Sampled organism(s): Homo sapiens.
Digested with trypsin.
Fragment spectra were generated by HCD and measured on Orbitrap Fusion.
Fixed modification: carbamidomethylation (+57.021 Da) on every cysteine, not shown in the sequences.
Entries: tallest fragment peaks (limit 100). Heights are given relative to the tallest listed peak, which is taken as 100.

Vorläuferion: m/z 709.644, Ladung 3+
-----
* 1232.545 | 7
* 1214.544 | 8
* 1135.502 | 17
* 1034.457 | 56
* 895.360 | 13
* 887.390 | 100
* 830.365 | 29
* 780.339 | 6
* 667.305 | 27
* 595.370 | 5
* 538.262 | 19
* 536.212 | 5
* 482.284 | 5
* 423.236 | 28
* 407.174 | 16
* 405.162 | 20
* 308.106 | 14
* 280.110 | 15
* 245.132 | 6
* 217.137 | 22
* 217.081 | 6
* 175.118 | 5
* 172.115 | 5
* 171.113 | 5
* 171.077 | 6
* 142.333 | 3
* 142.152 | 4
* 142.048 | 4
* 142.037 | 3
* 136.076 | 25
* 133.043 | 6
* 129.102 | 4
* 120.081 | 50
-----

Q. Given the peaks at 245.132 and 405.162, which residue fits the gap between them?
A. The gap amounts to 160.030; the matching residue is cysteine (C) with carbamidomethylation at residue mass 160.031.

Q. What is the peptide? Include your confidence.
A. {"MLCFVEDPTFGYEDFTR": "very strong"}

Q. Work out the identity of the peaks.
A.
887.390	y7
1034.457	y8
120.081	imm F
830.365	y6
423.236	y3
667.305	y5
136.076	imm Y
217.137	a2
405.162	b3
538.262	y4
1135.502	y9
407.174	y6-NH3++
280.110	int CF-CO
308.106	int CF
895.360	b7
1214.544	y10-H2O
1232.545	y10
780.339	b6
245.132	b2
133.043	imm C(cam)
536.212	int CFVE
175.118	y1

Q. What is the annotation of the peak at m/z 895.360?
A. What appears at m/z 895.360 is b7, namely the first 7 residues (MLCFVED), charge 1+.